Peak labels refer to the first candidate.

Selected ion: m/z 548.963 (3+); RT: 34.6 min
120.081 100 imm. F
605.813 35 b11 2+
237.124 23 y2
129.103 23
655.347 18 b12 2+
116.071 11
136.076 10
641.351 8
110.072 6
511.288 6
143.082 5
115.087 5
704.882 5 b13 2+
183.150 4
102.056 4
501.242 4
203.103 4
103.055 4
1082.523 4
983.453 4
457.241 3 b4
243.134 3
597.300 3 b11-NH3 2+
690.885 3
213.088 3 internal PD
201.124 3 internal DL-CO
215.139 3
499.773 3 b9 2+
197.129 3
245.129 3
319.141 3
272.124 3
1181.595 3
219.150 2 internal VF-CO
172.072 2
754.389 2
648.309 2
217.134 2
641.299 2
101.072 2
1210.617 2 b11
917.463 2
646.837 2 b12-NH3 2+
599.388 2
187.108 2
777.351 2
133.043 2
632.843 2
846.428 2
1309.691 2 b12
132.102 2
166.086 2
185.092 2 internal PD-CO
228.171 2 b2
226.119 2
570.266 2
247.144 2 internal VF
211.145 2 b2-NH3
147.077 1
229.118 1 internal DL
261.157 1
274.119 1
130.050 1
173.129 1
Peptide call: KVNDLASRNPDVVFA
Posterior probability: 99%
Calculated mass: 1643.8631 Da
Explained intensity: 56%
Bonds covered: 6 of 14

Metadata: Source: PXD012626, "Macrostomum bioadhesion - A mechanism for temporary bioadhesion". Species sampled: Macrostomum lignano. Recorded for this sample: strain: DV1; material: tail tissue; extract: deglycosylated. Digest: Lys-N. MS2 spectra: HCD, acquired on Q Exactive.